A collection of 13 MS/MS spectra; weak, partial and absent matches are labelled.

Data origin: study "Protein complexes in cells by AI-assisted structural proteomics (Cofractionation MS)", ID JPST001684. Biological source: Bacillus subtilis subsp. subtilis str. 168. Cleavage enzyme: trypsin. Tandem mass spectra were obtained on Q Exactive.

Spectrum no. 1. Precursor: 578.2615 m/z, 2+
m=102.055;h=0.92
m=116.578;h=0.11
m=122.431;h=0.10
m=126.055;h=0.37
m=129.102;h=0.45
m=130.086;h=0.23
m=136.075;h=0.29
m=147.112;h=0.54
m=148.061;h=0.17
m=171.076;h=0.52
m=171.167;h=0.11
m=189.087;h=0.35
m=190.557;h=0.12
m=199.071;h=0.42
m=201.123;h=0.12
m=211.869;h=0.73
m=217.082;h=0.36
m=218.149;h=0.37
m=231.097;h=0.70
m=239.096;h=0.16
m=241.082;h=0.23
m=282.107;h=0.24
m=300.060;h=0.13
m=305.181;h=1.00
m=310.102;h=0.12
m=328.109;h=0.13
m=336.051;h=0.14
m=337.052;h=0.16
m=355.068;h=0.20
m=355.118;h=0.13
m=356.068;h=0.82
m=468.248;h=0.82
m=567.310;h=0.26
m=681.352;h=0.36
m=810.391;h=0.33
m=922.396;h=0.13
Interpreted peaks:
- a1, 102.055
- y1-H2O, 129.102
- y1-NH3, 130.086
- Imm-Y, 136.075
- y1, 147.112
- a2, 189.087
- b2-H2O, 199.071
- y2-NH3, 201.123
- b2, 217.082
- y2, 218.149
- y3, 305.181
- b3-H2O, 328.109
- y4, 468.248
- y5, 567.310
- y6, 681.352
- y7, 810.391
Interpretation: ESEENVYSAK 99%
Backbone bonds with an ion: 8 of 9; Source protein: Uncharacterized protein YuxH (yuxH, P14203); Neutral mass: 1154.508 Da

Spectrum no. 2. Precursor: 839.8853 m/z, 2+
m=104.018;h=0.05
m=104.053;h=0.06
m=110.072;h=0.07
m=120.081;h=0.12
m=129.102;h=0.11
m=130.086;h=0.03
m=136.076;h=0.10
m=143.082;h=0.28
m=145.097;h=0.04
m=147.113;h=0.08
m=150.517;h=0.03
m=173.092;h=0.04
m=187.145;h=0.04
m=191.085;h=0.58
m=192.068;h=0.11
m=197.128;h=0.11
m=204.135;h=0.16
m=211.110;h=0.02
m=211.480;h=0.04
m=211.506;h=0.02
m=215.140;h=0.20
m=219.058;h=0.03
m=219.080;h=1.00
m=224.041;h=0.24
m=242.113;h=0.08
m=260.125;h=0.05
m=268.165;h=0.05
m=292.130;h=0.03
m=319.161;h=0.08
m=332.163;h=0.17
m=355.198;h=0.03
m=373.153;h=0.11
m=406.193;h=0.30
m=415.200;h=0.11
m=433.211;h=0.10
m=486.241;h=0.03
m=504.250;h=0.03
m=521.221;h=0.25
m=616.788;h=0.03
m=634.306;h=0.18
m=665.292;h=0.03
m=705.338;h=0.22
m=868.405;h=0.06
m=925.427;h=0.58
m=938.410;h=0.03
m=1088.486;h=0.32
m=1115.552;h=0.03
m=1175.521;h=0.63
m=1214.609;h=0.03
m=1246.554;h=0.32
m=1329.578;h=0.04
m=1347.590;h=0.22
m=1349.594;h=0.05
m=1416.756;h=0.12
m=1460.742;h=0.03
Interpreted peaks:
- Imm-M, 104.053
- y1-H2O, 129.102
- y1-NH3, 130.086
- Imm-Y, 136.076
- internal TA-CO, 145.097
- y1, 147.113
- internal TA, 173.092
- internal IT-CO, 187.145
- a2, 191.085
- internal IT-H2O, 197.128
- y2, 204.135
- internal IT, 215.140
- b2, 219.080
- internal TAS-H2O, 242.113
- internal TAS, 260.125
- internal GYA, 292.130
- y3, 319.161
- b3, 332.163
- y4, 406.193
- b4-H2O, 415.200
- b4, 433.211
- b5-H2O, 486.241
- b5, 504.250
- y5, 521.221
- y6, 634.306
- y7, 705.338
- y8, 868.405
- y9, 925.427
- y10, 1088.486
- y11, 1175.521
- y12, 1246.554
Interpretation: SMITASYGYALDSDGK 99%
Backbone bonds with an ion: 14 of 15; Source protein: Uncharacterized protein YqjE (yqjE, P54542); Neutral mass: 1677.756 Da

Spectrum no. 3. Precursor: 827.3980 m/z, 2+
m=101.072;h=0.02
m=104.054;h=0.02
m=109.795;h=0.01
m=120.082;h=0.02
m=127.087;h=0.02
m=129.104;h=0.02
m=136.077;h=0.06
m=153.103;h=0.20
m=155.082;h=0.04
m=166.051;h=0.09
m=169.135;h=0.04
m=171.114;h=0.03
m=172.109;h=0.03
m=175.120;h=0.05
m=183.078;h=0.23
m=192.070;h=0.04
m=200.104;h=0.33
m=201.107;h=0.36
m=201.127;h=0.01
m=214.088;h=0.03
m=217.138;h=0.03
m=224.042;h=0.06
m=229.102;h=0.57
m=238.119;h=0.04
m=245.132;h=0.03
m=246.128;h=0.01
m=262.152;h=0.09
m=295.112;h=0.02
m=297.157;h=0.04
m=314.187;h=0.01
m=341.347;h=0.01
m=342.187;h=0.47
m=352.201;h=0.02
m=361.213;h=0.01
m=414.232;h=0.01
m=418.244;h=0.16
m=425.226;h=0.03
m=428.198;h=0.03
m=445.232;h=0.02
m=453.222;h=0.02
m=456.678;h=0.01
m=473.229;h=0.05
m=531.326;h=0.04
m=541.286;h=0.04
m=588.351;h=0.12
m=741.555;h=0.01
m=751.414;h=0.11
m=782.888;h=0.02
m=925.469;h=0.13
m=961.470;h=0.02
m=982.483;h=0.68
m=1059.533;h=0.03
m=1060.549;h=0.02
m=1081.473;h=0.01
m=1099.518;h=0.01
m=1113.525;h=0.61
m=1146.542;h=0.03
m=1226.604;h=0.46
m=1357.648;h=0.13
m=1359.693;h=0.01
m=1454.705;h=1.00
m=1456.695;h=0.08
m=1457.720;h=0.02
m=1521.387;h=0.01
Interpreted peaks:
- Imm-Q, 101.072
- Imm-M, 104.054
- Imm-Y, 136.077
- internal GI, 171.114
- a2, 172.109
- y1, 175.120
- b2-NH3, 183.078
- b2, 200.104
- internal PM-CO, 201.107
- internal ML-CO, 217.138
- internal PM, 229.102
- internal ML, 245.132
- y2, 262.152
- b3, 297.157
- internal PML, 342.187
- y4, 418.244
- b4, 428.198
- internal PMLM, 473.229
- y5, 531.326
- b5, 541.286
- y6, 588.351
- y7, 751.414
- y14-H2O^2, 782.888
- y8, 925.469
- y9, 982.483
- y10, 1113.525
- y11, 1226.604
- y12, 1357.648
- y13, 1454.705
Interpretation: AQPMLMGC[+71.0371]YGIGVSR 90%
Source protein: Proline--tRNA ligase (proS, O31755); Neutral mass: 1652.781 Da

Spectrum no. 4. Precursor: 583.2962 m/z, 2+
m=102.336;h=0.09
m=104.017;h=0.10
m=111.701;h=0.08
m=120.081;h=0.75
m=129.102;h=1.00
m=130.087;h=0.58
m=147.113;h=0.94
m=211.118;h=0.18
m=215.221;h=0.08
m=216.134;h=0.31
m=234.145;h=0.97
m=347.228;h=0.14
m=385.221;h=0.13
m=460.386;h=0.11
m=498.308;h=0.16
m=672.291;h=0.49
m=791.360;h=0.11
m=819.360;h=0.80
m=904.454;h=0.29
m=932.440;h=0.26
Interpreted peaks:
- Imm-F, 120.081
- y1-H2O, 129.102
- y1-NH3, 130.087
- y1, 147.113
- b2-NH3, 211.118
- y2-H2O, 216.134
- y2, 234.145
- y3, 347.228
- b6, 672.291
- b7, 819.360
- a8, 904.454
- b8, 932.440
Interpretation: AREEGEFLSK 90%
Backbone bonds with an ion: 4 of 9; Source protein: DNA polymerase III PolC-type (polC, P13267); Neutral mass: 1164.578 Da

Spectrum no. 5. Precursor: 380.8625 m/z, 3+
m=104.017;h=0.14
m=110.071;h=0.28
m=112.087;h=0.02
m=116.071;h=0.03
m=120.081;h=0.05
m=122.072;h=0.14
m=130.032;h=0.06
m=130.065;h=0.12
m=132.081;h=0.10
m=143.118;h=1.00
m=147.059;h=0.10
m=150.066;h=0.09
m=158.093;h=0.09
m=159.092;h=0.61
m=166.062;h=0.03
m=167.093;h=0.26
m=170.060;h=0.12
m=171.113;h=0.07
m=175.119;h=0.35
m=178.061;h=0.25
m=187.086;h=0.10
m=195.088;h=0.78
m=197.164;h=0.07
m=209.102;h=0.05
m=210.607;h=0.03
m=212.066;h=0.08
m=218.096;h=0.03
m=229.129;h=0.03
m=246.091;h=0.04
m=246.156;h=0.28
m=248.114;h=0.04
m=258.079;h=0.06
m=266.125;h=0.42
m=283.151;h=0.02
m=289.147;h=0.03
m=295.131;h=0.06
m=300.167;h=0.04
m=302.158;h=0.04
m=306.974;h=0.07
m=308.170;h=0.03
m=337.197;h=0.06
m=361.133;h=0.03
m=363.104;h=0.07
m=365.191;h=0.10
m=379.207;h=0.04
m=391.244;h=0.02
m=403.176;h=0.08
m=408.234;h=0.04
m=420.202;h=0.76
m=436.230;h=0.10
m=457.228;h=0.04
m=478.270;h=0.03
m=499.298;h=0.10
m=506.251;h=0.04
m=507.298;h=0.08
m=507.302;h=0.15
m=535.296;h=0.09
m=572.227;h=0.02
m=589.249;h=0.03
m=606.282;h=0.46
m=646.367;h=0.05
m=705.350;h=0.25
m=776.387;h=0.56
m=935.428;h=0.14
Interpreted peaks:
- Imm-H, 110.071
- Imm-R-NH3, 112.087
- a2, 143.118
- y1-NH3, 158.093
- Imm-W, 159.092
- internal GH-CO, 167.093
- b2, 171.113
- y1, 175.119
- internal GH, 195.088
- internal HA, 209.102
- y3^2, 210.607
- internal C[+71.0371]A-CO, 218.096
- y2-NH3, 229.129
- internal C[+71.0371]A, 246.091
- y2, 246.156
- internal GHA, 266.125
- y4-NH3^2, 295.131
- internal LGH, 308.170
- a4, 337.197
- internal WC[+71.0371], 361.133
- b4, 365.191
- internal LGHA, 379.207
- y3-NH3, 403.176
- a5, 408.234
- y3, 420.202
- b5, 436.230
- y7^2, 457.228
- a6, 507.302
- b6, 535.296
- y4, 606.282
- y5, 705.350
- y6, 776.387
Interpretation: GLGHAVWC[+71.0371]AR 90%
Source protein: UTP--glucose-1-phosphate uridylyltransferase (gtaB, Q05852); Neutral mass: 1139.566 Da

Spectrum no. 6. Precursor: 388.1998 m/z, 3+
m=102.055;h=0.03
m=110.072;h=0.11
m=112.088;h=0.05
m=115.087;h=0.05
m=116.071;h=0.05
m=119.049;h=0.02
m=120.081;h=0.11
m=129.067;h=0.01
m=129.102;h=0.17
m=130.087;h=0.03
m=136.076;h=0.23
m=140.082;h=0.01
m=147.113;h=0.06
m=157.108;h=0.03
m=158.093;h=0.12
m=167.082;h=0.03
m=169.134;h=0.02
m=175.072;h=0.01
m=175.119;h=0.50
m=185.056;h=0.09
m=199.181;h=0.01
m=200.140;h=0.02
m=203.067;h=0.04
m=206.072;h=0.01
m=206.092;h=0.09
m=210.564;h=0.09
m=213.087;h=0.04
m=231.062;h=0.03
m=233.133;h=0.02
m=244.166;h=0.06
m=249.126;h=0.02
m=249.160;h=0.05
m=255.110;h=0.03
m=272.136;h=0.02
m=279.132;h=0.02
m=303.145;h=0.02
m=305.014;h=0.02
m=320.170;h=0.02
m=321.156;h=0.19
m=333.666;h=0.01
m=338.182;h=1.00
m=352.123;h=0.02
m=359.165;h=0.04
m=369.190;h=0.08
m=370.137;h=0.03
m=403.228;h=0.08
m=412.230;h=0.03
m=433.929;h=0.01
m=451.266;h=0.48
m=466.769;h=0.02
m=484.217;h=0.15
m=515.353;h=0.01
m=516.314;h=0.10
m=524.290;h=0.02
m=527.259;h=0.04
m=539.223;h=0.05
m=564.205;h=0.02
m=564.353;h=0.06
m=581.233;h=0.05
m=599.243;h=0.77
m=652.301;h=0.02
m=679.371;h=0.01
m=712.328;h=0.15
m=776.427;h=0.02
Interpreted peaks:
- Imm-R-NH3, 112.088
- Imm-Y, 136.076
- y1-H2O, 157.108
- y1-NH3, 158.093
- y1, 175.119
- a2, 203.067
- internal PD, 213.087
- b2, 231.062
- internal DR, 272.136
- y2-H2O, 320.170
- y2-NH3, 321.156
- y2, 338.182
- a3, 359.165
- internal DRP, 369.190
- b3-NH3, 370.137
- y3, 451.266
- y7^2, 466.769
- b4, 484.217
- y8^2, 524.290
- y4, 564.353
- b5-H2O, 581.233
- b5, 599.243
- y5, 679.371
- b6, 712.328
- y6, 776.427
Interpretation: DDRPDLIYR 99%
Backbone bonds with an ion: 8 of 8; Source protein: Protein translocase subunit SecA (secA, P28366); Neutral mass: 1161.578 Da

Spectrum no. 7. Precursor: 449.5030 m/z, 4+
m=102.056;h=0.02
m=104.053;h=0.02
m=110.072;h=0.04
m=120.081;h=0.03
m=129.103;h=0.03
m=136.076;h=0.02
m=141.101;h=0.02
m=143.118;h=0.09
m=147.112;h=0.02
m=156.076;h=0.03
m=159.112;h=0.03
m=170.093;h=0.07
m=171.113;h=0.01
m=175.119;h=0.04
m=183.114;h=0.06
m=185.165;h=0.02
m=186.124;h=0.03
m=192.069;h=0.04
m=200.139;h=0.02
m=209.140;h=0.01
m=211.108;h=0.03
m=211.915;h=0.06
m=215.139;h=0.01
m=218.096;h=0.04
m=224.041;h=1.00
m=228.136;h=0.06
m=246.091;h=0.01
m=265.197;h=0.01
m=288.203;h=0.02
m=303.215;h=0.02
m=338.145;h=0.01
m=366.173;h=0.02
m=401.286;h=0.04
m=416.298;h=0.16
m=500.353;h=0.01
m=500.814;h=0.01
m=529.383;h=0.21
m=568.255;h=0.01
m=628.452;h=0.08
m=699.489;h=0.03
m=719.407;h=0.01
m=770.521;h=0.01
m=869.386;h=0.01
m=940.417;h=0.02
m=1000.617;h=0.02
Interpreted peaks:
- Imm-E, 102.056
- Imm-M, 104.053
- Imm-H, 110.072
- y1-H2O, 129.103
- y1, 147.112
- a2, 200.139
- b2-NH3, 211.108
- b2, 228.136
- y4^2, 265.197
- y2, 303.215
- internal AEH, 338.145
- y3, 416.298
- y9^2, 500.814
- y4, 529.383
- y5, 628.452
- y6, 699.489
- y7, 770.521
- y9, 1000.617
Interpretation: LNMAEHVTEAAVIIRK 99%
Backbone bonds with an ion: 9 of 15; Source protein: Surfactin synthase subunit 2 (srfAB, Q04747); Neutral mass: 1793.983 Da

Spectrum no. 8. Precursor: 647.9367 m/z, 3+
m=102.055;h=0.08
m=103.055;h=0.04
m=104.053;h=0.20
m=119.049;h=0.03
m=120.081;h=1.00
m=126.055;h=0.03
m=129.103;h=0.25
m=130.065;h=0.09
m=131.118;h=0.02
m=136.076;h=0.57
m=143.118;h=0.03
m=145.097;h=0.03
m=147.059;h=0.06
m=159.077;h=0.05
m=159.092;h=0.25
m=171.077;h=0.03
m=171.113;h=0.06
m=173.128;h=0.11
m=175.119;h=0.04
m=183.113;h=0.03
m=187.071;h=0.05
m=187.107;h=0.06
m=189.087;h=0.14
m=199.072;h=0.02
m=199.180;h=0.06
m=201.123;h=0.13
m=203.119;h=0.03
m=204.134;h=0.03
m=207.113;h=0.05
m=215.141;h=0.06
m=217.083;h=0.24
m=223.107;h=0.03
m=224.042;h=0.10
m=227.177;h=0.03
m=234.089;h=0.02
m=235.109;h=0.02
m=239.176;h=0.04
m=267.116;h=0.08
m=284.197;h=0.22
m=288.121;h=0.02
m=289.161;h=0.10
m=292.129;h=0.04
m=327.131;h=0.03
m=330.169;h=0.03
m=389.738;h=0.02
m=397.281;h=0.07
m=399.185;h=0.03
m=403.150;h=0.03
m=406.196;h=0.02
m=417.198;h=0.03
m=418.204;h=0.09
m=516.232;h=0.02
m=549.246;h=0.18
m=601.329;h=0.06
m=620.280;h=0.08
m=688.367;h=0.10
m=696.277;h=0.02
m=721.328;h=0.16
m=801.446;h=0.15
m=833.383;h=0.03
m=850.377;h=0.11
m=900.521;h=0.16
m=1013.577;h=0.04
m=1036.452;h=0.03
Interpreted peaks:
- Imm-E, 102.055
- Imm-M, 104.053
- Imm-W, 159.092
- y1, 175.119
- a2, 189.087
- b2-H2O, 199.072
- b2, 217.083
- b3, 288.121
- y3, 289.161
- b4, 403.150
- y4, 418.204
- b5, 516.232
- y5, 549.246
- y6, 620.280
- y7, 721.328
- y8, 850.377
- y9, 1036.452
Interpretation: SEADLESC[+71.0371]WETAMEGGR 90%
Source protein: Formate-dependent phosphoribosylglycinamide formyltransferase (purT, P39771); Neutral mass: 1940.788 Da

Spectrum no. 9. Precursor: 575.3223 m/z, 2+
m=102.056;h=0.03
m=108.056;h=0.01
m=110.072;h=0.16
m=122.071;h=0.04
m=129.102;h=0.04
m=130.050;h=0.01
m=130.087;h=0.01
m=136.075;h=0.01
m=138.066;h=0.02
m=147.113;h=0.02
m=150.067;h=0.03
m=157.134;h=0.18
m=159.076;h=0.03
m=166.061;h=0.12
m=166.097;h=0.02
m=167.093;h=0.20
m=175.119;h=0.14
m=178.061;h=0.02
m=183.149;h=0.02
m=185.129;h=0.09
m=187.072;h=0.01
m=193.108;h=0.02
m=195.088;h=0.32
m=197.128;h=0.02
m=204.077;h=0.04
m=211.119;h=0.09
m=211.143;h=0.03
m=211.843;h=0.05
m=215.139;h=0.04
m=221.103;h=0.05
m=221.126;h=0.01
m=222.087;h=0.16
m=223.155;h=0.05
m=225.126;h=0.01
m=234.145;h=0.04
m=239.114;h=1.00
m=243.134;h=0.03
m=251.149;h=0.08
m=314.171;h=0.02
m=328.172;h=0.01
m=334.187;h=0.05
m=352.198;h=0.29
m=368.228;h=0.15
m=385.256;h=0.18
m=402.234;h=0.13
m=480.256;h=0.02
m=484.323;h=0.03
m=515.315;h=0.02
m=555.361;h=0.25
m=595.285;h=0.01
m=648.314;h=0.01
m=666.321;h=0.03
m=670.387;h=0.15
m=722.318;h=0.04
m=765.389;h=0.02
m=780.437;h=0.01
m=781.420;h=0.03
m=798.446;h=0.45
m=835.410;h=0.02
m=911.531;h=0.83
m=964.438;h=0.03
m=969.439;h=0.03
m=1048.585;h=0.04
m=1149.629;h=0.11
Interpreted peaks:
- Imm-H, 110.072
- internal DA-CO, 159.076
- y1, 175.119
- internal PI-CO, 183.149
- internal DA, 187.072
- internal VP, 197.128
- a2, 211.119
- internal PI, 211.143
- b2-H2O, 221.103
- internal HL-CO, 223.155
- b2, 239.114
- internal HL, 251.149
- b3-H2O, 334.187
- b3, 352.198
- y3-NH3, 368.228
- y3, 385.256
- b4, 480.256
- y4, 484.323
- y5, 555.361
- b5, 595.285
- b6-H2O, 648.314
- b6, 666.321
- y6, 670.387
- b7, 765.389
- y7-H2O, 780.437
- y7-NH3, 781.420
- y7, 798.446
- y8, 911.531
- y9, 1048.585
- precursor, 1149.629
Interpretation: THLQDAVPIR 99%
Backbone bonds with an ion: 8 of 9; Source protein: Aspartate ammonia-lyase (ansB, P26899); Neutral mass: 1148.630 Da

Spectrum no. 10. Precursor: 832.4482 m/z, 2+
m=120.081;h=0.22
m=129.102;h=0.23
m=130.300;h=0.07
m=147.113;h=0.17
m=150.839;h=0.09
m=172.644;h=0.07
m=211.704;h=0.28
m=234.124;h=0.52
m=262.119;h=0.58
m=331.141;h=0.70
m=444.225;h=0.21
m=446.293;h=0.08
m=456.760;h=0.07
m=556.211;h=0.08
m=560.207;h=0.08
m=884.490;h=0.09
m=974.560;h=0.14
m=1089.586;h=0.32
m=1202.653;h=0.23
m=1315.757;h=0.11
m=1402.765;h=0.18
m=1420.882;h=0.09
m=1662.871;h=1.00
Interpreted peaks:
- Imm-F, 120.081
- y1-H2O, 129.102
- y1, 147.113
- a2, 234.124
- b2, 262.119
- b3-H2O, 331.141
- b4-H2O, 444.225
- y4, 446.293
- y9, 974.560
- y10, 1089.586
- y11, 1202.653
- y12, 1315.757
- y13, 1402.765
Interpretation: NFSILDTADQLSVIK 99%
Backbone bonds with an ion: 7 of 14; Source protein: ATP-dependent DNA helicase PcrA (pcrA, O34580); Neutral mass: 1662.882 Da

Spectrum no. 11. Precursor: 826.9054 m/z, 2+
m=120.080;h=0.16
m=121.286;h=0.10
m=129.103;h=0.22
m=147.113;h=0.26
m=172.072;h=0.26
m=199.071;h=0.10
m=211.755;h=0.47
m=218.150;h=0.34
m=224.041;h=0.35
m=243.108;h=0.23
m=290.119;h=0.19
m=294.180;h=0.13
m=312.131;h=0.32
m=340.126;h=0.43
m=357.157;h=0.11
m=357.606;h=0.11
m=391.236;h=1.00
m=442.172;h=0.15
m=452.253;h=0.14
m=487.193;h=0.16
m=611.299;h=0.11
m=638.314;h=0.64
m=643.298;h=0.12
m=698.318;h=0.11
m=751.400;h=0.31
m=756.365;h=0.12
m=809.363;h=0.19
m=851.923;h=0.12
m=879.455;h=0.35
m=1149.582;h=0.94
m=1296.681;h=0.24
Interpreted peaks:
- Imm-F, 120.080
- y1-H2O, 129.103
- y1, 147.113
- b3, 172.072
- y2, 218.150
- b4, 243.108
- b5-NH3, 340.126
- b5, 357.157
- y4, 452.253
- b6-NH3, 487.193
- y6, 638.314
- y7, 751.400
- y8, 879.455
- y11, 1149.582
- y12, 1296.681
Interpretation: GGGANFGNVQIGESFAK 99%
Backbone bonds with an ion: 10 of 16; Source protein: Probable oxidoreductase YyaE (yyaE, P37519); Neutral mass: 1651.796 Da

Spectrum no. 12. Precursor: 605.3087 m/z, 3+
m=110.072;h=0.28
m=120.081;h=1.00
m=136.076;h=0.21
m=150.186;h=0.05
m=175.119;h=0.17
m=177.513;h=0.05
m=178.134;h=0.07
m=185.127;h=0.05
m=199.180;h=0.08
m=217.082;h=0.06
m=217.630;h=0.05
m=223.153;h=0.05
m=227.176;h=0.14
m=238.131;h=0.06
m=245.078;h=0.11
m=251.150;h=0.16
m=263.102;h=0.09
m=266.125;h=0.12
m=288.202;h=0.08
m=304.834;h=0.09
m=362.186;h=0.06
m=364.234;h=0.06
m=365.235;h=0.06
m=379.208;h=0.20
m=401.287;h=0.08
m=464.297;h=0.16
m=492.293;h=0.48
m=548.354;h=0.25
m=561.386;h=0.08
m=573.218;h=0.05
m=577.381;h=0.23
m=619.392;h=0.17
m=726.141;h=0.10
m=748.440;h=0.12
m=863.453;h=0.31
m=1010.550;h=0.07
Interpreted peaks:
- Imm-F, 120.081
- Imm-Y, 136.076
- y1, 175.119
- b2, 185.127
- internal IL-CO, 199.180
- internal DE-CO, 217.082
- internal IL, 227.176
- internal DE, 245.078
- internal FD, 263.102
- y2, 288.202
- y3, 401.287
- y4, 548.354
- y5, 619.392
- y6, 748.440
- y7, 863.453
- y8, 1010.550
Interpretation: LAYNENVFDEAFILR 99%
Backbone bonds with an ion: 9 of 14; Source protein: Surfactin synthase subunit 3 (srfAC, Q08787); Neutral mass: 1812.904 Da

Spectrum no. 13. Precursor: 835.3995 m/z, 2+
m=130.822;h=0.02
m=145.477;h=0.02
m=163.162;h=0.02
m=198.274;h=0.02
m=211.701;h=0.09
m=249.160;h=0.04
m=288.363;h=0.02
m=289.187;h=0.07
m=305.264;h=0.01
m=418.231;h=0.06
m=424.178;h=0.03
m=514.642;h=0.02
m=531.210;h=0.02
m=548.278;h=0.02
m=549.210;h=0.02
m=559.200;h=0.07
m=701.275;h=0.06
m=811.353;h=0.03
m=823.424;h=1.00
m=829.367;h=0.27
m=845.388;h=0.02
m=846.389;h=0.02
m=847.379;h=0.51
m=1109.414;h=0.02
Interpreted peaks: none
Interpretation: not identified
Neutral mass: 1668.784 Da